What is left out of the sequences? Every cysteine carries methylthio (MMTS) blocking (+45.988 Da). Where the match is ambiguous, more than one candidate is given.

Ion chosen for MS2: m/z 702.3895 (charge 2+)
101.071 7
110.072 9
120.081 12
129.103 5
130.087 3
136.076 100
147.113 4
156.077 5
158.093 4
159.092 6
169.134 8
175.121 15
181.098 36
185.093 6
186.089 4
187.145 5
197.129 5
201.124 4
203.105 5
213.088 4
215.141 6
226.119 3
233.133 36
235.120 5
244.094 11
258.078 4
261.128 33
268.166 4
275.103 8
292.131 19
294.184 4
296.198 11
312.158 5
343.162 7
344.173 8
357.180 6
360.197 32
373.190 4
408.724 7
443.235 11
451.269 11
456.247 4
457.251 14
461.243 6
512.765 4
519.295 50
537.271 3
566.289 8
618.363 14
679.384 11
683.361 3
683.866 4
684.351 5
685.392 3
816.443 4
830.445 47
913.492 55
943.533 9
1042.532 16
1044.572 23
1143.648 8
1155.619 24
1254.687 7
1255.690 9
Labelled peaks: 147.113 y_1, 294.184 y_2, 519.295 y_5, 618.363 y_6, 830.445 y_8, 943.533 y_9, 1044.572 y_10, 1143.648 y_11, 261.128 b_2, 360.197 b_3, 461.243 b_4, 129.103 y_1-H2O, 130.087 y_1-NH3, 197.129 b_2-CH4SO, 296.198 b_3-CH4SO, 443.235 b_4-H2O, 233.133 a_2, 226.119 internal PGA, 312.158 internal PDV, 373.190 internal PGAF, 537.271 internal PDVPGA, 120.081 immonium F
Candidates:
1) M[+15.9949]LVTLPDVPGAFK, probability 90%
Monoisotopic mass: 1402.7530 Da | Precursor error: +8.1 ppm | Bond coverage: 8 of 12 | Measured neutral mass: 1402.764 Da | Peptide ends: one end was not made by the enzyme

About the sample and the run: The sample comes from Saccharomyces cerevisiae. Percoll-gradient purified mitochondria from YPGlyA-grown cells, guanidine lysis, acetone precipitation, tryptic digestion; Evosep One with Orbitrap Exploris 480, DDA positive mode; searches include phosphoadenosine (HKSTY) and phosphorylation variable modifications. Experimental condition: material: mitochondria; method: Orbitrap Exploris 480, DDA positive mode. The protease here was trypsin.